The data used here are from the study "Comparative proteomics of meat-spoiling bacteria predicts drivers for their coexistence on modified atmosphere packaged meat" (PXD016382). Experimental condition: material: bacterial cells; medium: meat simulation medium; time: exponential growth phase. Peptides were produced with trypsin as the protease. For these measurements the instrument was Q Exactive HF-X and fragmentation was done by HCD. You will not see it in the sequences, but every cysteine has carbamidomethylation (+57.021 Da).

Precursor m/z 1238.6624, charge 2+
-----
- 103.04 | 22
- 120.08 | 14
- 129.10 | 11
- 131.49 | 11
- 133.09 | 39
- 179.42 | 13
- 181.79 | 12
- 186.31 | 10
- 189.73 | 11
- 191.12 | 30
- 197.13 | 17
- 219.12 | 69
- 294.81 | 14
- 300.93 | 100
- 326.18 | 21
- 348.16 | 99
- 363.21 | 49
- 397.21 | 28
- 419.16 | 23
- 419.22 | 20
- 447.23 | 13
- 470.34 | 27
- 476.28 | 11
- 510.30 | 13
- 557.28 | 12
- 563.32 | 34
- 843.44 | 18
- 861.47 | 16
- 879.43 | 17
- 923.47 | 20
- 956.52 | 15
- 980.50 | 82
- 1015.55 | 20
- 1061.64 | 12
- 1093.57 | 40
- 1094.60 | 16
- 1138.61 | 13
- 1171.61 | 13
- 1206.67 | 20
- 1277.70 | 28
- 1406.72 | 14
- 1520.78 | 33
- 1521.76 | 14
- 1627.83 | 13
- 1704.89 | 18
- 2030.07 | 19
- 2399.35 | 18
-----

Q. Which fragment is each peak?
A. b3 (348.16), y9 (980.50), b2 (219.12), y3 (363.21), y10 (1093.57), y5 (563.32), y14 (1520.78), a2 (191.12), PVEA internal (397.21), y12 (1277.70), EVP internal (326.18), y19^2 (1015.55), y11 (1206.67), y8 (923.47), y19 (2030.07), b8 (843.44), y16 (1704.89), VP internal (197.13), b9 (956.52), y13 (1406.72), Imm-F (120.08), PVEAI internal (510.30), b4 (447.23), y4 (476.28)

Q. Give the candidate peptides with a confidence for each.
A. AFEVPVEAINEALLGCTVSISTR - 99%

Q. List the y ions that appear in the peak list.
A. y3, y4, y5, y8, y9, y10, y11, y12, y13, y14, y16 and y19.

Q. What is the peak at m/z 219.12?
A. At m/z 219.12 the ion is b2, which denotes the first 2 residues (AF), charge 1+.

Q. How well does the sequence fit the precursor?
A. Theoretical m/z = 1238.6412, thus error = +17.1 ppm.